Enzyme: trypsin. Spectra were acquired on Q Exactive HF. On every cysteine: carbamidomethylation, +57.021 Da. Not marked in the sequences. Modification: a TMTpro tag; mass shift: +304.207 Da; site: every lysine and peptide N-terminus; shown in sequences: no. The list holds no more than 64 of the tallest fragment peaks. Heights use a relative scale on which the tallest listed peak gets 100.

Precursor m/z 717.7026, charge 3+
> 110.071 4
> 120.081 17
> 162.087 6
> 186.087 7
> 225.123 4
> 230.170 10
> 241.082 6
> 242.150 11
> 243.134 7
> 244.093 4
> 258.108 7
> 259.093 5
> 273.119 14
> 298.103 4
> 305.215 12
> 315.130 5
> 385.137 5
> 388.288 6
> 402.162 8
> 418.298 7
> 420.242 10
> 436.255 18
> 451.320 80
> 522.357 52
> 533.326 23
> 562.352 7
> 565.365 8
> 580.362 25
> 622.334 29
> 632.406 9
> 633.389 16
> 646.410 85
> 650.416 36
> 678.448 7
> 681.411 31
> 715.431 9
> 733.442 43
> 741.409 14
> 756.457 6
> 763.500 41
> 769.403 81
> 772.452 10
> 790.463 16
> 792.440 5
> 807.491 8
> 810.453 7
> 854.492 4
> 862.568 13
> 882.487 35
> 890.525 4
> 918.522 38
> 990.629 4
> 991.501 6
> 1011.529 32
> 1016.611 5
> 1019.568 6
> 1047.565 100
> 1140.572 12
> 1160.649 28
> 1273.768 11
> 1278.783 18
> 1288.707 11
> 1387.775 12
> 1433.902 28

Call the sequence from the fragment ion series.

Precursor m/z 717.7026 at 3+ works out to 2150.086 Da neutral mass.

y ions, from the C-terminus, starting at water plus a proton (19.018):
y1 451.320: +432.302 = K(+304.21)
y2 580.362: +129.042 = E
y3 681.411: +101.049 = T
y4 810.453: +129.042 = E
Gap between the last y ion and the whole peptide (MH+): 1340.64 = unidentified residues

b ladder from the N-terminus, baseline proton = 1.007:
b1 436.255: +435.248 = M with the terminal +304.21
b2 622.334: +186.079 = W
b3 769.403: +147.069 = F
b4 882.487: +113.084 = L/I
b5 1011.529: +129.042 = E
b6 1140.572: +129.043 = E

The complement of y 810.453 lies 201.08 from b 1140.572: possibly N + S

That gives MWFLEE<gap 201.08>ETEK; these steps do not settle the rest. L is written for L/I.

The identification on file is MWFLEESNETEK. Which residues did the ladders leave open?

SN weighs 201.075, for the gap of 201.08.
Its calculated mass is 2150.085 Da, and the precursor gives 2150.086.

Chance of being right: 99%
Labelled peaks: 769.403: b3 | 451.320: y1 | 882.487: b4 | 1011.529: b5 | 681.411: y3 | 622.334: b2 | 580.362: y2 | 436.255: b1 | 120.081: immonium F | 741.409: a3 | 1140.572: b6 | 305.215: cleaved tag | 810.453: y4 | 562.352: y2-H2O | 792.440: y4-H2O | 854.492: a4
Likely co-fragmented peptide: DIISGQELQVLQAK/3 at m/z 717.43, with 522.357: y2 | 533.326: b2 | 646.410: b3 | 650.416: y3 | 733.442: b4 | 763.500: y4 | 790.463: b5 | 862.568: y5 | 918.522: b6 | 990.629: y6 | 1047.565: b7 | 1160.649: b8 | 1288.707: b9 | 1387.775: b10